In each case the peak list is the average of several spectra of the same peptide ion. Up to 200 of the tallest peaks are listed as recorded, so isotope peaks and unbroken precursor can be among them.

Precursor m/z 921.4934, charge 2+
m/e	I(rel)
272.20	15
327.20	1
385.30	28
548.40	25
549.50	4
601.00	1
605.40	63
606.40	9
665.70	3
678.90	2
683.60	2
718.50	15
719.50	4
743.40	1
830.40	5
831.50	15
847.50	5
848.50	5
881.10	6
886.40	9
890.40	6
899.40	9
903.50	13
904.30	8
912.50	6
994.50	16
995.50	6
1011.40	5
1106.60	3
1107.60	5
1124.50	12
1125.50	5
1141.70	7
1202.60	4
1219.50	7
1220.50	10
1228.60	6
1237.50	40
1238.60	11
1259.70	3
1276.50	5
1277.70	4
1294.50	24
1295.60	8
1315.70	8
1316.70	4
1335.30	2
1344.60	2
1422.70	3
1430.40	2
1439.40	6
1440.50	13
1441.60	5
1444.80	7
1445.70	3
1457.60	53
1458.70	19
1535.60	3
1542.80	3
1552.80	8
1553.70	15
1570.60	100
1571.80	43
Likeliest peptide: IANVESSFYLLGYIPR [99%]
Chemical formula: C87H132N20O24
Calculated monoisotopic mass: 1840.9723 Da
Backbone bonds with an ion: 11 of 15
Taxon: Schizosaccharomyces pombe
Order not fixed by the main ion series: I1-V4, P15-R16
Ion assignments:
b14: 1570.60
y5: 605.40
b13: 1457.60
b11: 1237.50
y3: 385.30
y4: 548.40
b12: 1294.50
b13 iso1: 1458.70
y8: 994.50
b14-NH3: 1553.70
y6: 718.50
y2: 272.20
y7: 831.50
b13-NH3: 1440.50
b10: 1124.50
b11 iso1: 1238.60
b11-NH3: 1220.50
y5 iso1: 606.40
b14-H2O: 1552.80
y11: 1315.70
b12 iso1: 1295.60
y9: 1141.70
b11-H2O: 1219.50
y12: 1444.80
parent-H2O^2+: 912.50
y8 iso1: 995.50
y10: 1228.60
b9: 1011.40
b10 iso1: 1125.50
b12-H2O: 1276.50
b13-NH3 iso1: 1441.60
b8-H2O: 830.40
b10-NH3: 1107.60
y6 iso1: 719.50
y4 iso1: 549.50
y11 iso1: 1316.70
y12 iso1: 1445.70
b10-H2O: 1106.60
a14: 1542.80

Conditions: The sample was obtained from Schizosaccharomyces pombe. Tandem mass spectra were obtained by CID. The fragment scans are low resolution (about ±0.5 m/z).